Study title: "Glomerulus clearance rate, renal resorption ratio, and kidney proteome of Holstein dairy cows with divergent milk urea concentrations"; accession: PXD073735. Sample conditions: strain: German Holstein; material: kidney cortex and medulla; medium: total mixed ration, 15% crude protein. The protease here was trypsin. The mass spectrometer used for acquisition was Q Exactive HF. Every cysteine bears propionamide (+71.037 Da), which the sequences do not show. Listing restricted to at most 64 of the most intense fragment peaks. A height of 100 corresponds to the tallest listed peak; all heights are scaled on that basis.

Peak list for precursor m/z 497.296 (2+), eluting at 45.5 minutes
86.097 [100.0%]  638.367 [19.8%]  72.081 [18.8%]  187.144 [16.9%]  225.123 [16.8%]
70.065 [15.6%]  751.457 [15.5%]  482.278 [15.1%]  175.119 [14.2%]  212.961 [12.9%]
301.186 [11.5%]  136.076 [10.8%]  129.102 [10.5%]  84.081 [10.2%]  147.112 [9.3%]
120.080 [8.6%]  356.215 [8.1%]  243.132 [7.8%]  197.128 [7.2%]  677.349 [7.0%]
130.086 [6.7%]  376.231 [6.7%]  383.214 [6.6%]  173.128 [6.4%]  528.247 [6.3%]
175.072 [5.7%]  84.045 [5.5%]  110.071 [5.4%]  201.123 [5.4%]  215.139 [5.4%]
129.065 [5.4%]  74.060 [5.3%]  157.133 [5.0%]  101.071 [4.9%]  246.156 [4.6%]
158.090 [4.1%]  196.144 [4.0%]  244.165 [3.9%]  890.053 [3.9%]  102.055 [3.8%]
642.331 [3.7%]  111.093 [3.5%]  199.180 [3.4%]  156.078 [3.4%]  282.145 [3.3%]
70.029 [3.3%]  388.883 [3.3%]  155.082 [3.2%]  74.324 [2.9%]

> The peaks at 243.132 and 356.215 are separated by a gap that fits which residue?
The gap equals 113.083 and corresponds to leucine or isoleucine (L/I), which has a residue mass of 113.084.

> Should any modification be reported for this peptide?
No, there is none to report.

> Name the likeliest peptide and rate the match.
1. EILRHTPK (secure)

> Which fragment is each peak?
P immonium (70.065) | T immonium (74.060) | E-H2O immonium (84.045) | K-NH3 immonium (84.081) | L/I immonium (86.097) | a1 (102.055) | H immonium (110.071) | y1-H2O (129.102) | y1-NH3 (130.086) | y1 (147.112) | a2 (215.139) | b2-H2O (225.123) | b2 (243.132) | y2 (244.165) | b3 (356.215) | y6^2 (376.231) | y4 (482.278) | y5 (638.367) | y6 (751.457)

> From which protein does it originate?
Neuroepithelial cell transforming 1 (NET1, A0AAA9T6R4), residues 324 to 331.

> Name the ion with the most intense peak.
mz=86.097; ion=L/I immonium; description=the immonium ion of leucine or isoleucine

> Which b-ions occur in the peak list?
b2 and b3.